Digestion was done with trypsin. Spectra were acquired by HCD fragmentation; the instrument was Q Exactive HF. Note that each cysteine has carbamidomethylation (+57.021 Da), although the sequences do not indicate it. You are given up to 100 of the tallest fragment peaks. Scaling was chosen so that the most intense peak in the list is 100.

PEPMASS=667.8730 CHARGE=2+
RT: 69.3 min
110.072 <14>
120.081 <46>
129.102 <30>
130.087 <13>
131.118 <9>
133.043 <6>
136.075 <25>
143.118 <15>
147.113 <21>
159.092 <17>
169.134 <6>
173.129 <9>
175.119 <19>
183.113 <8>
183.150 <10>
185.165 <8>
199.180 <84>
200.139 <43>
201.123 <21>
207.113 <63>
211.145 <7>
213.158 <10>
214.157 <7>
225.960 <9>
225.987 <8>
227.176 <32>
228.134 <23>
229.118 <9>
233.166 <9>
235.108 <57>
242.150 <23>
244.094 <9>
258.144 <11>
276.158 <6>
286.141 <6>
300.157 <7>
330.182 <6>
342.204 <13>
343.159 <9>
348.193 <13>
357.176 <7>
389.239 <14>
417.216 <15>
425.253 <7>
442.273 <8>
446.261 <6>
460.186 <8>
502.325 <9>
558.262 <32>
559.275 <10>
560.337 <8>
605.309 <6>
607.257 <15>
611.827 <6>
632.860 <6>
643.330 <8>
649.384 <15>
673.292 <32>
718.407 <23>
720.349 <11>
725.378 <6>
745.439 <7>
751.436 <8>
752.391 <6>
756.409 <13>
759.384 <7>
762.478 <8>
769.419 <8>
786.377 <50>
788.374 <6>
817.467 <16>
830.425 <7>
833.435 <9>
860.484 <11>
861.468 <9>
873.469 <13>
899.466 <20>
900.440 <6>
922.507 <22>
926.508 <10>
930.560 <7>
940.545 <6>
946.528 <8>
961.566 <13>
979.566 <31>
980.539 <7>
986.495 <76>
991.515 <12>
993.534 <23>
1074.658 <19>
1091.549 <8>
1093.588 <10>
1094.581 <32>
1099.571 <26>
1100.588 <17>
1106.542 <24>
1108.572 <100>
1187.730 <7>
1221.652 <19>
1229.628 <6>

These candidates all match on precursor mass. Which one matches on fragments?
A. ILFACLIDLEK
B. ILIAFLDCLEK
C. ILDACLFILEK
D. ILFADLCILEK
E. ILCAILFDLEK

Selected: C, ILDACLFILEK. Looking at matched b and y ions, we get 8 for A, 6 for B, 13 for C, 8 for D and 6 for E.

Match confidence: very strong
Matched peaks:
| m/z | ion |
|---|---|
| 1108.572 | y9 |
| 199.180 | a2 |
| 120.081 | imm F |
| 227.176 | b2 |
| 129.102 | y1-H2O |
| 993.534 | y8 |
| 922.507 | y7 |
| 147.113 | y1 |
| 1221.652 | y10 |
| 649.384 | y5 |
| 389.239 | y3 |
| 130.087 | y1-NH3 |
| 342.204 | b3 |
| 258.144 | y2-H2O |
| 502.325 | y4 |
| 833.435 | b7 |
| 1091.549 | y9-NH3 |
| 762.478 | y6 |
| 460.186 | internal LDAC |
| 745.439 | y6-NH3 |
| 300.157 | internal LDA |
| 276.158 | y2 |
| 133.043 | imm C(cam) |
Probably mixed in: KLPPVSEPLLLVSATQLAK (3+, m/z 668.74): y5 560.337, y7 718.407, b7 751.436, y9 930.560, b10 1074.658